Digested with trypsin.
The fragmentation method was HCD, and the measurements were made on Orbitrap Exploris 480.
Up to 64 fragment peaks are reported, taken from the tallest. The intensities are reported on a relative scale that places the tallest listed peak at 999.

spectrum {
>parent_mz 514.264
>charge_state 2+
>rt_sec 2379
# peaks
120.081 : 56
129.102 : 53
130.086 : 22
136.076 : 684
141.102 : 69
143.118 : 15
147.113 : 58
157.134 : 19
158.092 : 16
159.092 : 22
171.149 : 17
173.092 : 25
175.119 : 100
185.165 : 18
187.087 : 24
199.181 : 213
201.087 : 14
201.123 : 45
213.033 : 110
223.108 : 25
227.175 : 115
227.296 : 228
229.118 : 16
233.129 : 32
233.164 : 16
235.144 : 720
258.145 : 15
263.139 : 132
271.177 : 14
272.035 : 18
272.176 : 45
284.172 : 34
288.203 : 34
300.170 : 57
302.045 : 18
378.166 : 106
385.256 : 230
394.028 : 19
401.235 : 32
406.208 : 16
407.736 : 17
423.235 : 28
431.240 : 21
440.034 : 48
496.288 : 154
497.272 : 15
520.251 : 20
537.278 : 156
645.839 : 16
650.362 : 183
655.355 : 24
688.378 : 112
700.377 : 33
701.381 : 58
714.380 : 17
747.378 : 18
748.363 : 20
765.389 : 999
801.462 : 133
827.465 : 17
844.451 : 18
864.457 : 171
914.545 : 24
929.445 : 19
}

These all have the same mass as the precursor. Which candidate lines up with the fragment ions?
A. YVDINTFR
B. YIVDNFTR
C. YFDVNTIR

A, i.e. YVDINTFR. For the b and y ions, the match counts are 8 for A, 4 for B and 3 for C.

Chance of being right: 99%
Fragment ions: 120.081 [immonium F] | 136.076 [immonium Y] | 158.092 [y1-NH3] | 175.119 [y1] | 201.123 [internal-DI-CO] | 229.118 [internal-DI] | 235.144 [a2] | 263.139 [b2] | 378.166 [b3] | 406.208 [y3-NH3] | 423.235 [y3] | 520.251 [y4-NH3] | 537.278 [y4] | 650.362 [y5] | 747.378 [y6-H2O] | 748.363 [y6-NH3] | 765.389 [y6] | 864.457 [y7]